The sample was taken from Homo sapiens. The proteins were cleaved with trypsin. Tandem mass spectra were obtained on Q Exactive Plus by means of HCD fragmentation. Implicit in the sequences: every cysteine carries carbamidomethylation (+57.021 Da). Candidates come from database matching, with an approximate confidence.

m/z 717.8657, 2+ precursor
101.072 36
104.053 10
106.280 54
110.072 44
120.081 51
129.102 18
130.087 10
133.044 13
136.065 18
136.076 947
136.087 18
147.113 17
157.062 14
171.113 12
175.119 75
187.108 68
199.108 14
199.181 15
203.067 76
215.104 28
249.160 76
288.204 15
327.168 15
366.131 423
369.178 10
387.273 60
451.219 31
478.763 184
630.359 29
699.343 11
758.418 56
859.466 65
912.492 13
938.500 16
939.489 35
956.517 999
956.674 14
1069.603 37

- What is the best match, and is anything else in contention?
  SDYIPTQQDVLR
Assignment confidence: 99%
Runners-up: none

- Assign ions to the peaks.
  {"imm. Q": 101.072, "imm. Y": 136.076, "int(PT-CO)": 171.113, "y1": 175.119, "int(DV-CO)": 187.108, "int(PT)": 199.108, "b2": 203.067, "int(DV)": 215.104, "y2": 288.204, "int(PTQ)": 327.168, "b3": 366.131, "y3": 387.273, "y8(2+)": 478.763, "y5": 630.359, "y6": 758.418, "y7": 859.466, "y8-H2O": 938.500, "y8-NH3": 939.489, "y8": 956.517, "y9": 1069.603}